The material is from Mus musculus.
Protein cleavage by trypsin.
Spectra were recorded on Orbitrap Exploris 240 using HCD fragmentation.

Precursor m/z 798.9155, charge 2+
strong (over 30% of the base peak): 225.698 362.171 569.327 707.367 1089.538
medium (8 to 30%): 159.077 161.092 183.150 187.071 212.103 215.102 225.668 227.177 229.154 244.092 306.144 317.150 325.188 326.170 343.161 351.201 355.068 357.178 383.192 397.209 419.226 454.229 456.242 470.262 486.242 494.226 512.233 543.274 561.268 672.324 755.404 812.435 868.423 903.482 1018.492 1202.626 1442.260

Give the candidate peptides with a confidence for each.
* LIQDVWGIEGPIDAA [99%]

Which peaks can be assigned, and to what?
{"161.09": "y2", "227.18": "b2", "470.26": "b4", "543.27": "y6", "569.33": "b5", "672.32": "y7", "755.40": "b6", "812.44": "b7"}

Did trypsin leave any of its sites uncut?
Missed cleavages: none.

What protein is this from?
Vitronectin (Vtn, P29788), residues 194 to 208.